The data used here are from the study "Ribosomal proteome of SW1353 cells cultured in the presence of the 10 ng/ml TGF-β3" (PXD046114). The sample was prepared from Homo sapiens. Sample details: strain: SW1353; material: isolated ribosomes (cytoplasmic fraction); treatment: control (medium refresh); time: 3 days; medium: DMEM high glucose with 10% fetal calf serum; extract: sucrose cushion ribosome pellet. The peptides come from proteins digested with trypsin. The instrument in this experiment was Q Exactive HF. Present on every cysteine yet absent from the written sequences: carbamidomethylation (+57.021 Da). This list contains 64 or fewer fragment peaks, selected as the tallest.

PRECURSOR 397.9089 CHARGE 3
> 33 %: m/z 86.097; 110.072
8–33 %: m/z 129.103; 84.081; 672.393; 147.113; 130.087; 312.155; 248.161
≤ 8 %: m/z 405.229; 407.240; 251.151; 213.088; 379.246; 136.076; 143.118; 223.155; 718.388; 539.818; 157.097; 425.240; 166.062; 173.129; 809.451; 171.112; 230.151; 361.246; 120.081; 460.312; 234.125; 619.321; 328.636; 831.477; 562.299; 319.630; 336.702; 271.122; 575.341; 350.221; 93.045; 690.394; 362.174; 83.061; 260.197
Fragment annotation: 147.113 y1; 248.161 y2; 361.246 y3; 460.312 y4; 575.341 y5; 672.393 y6; 336.702 y6^2+; 809.451 y7; 405.229 y7^2+; 539.818 y10^2+; 171.112 b2; 831.477 b8; 129.103 y1-H2O; 130.087 y1-NH3; 230.151 y2-H2O; 407.240 b8-H2O^2+; 143.118 a2; 157.097 int. GV; 213.088 int. PD; 223.155 int. LH-CO; 251.151 int. LH; 312.155 int. PDV; 350.221 int. VLH; 425.240 int. PDVI; 84.081 immonium K-NH3; 86.097 immonium L/I; 110.072 immonium H
Top candidate: LGVLHPDVITK - 99%
Mods: none
Calculated monoisotopic mass: 1190.7023 Da
Intensity explained: 88%
Cleavages seen: 9 of 10
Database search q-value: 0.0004
Neutral mass: 1190.705 Da
Residues whose order the peaks leave open: V3-L4